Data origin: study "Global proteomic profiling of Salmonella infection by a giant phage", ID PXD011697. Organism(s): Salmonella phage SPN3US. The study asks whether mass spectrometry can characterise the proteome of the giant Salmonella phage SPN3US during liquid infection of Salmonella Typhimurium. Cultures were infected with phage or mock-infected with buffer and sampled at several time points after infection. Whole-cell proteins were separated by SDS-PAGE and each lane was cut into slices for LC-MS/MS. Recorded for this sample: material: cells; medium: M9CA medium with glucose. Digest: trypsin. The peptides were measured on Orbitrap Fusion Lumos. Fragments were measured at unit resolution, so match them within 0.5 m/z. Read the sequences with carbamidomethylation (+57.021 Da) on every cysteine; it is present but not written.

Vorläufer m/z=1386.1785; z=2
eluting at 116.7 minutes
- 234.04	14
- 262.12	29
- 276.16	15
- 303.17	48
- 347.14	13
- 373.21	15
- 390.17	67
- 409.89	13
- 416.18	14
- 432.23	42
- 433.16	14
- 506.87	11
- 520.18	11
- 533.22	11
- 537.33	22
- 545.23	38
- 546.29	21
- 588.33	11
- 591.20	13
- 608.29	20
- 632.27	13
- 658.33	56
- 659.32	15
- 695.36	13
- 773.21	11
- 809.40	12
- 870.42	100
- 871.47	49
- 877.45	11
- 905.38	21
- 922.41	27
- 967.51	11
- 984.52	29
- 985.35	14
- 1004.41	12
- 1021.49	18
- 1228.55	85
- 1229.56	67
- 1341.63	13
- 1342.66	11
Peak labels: 303.17 y2 +QR, 432.23 y3 +E, 545.23 y4 +L, 658.33 y5 +L, 870.42 y7 +PD, 984.52 y8 +N, 1228.55 y10 +PF, 1341.63 y11 +L, 262.12 b2 +NF, 390.17 b3 +Q, 537.33 b4 +F, 608.29 b5 +A, 695.36 b6 +S, 809.40 b7 +N, 922.41 b8 +L, 1021.49 b9 +V, 967.51 y8-NH3, 373.21 b3-NH3, 520.18 b4-NH3, 591.20 b5-NH3, 905.38 b8-NH3, 1004.41 b9-NH3, 234.04 a2, 433.16 y3 M+1, 659.32 y5 M+1, 871.47 y7 M+1, 985.35 y8 M+1, 1229.56 y10 M+1, 1342.66 y11 M+1
Ranking: {"NFQFASNLVM[+15.9949]FDLPFNPDLLEQR": "99%"}
Molecular formula: C127H187N31O37S; Monoisotopic mass: 2770.3425 Da; Share of listed intensity explained: 86%; Bonds covered: 16 of 22